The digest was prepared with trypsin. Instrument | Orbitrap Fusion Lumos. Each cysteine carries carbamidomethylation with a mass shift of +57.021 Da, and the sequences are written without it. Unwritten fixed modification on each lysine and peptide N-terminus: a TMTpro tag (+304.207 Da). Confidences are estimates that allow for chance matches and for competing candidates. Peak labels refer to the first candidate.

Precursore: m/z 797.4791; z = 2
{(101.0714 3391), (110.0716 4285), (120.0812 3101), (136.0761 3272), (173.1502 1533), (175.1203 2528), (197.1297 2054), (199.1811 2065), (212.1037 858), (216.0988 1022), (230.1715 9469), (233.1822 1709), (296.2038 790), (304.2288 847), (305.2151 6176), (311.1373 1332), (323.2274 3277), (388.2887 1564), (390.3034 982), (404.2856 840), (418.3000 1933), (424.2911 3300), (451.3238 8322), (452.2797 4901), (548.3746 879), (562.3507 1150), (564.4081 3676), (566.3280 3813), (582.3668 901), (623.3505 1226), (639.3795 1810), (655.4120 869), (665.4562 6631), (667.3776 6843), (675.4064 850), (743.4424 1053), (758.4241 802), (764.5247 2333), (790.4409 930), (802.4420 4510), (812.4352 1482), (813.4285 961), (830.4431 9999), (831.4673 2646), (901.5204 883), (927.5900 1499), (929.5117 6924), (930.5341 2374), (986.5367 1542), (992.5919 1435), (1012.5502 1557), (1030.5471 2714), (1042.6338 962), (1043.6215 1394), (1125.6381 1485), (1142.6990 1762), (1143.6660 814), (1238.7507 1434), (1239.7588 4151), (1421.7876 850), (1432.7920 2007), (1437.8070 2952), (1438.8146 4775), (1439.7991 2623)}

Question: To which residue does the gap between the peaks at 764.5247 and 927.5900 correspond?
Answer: The gap is 163.0653, which matches tyrosine (Y), residue mass 163.0633.

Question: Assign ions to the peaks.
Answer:
120.0812: imm. F
136.0761: imm. Y
216.0988: NT internal
305.2151: intact tag
424.2911: a1
451.3238: y1
564.4081: y2
566.3280: b2
639.3795: a3
665.4562: y3
667.3776: b3
764.5247: y4
802.4420: a4
812.4352: b4-H2O
830.4431: b4
901.5204: a5
927.5900: y5
929.5117: b5
1012.5502: b6-H2O
1125.6381: b7-H2O

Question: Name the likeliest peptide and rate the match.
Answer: FNTYVTLK
Confidence: 99%

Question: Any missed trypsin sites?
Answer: None.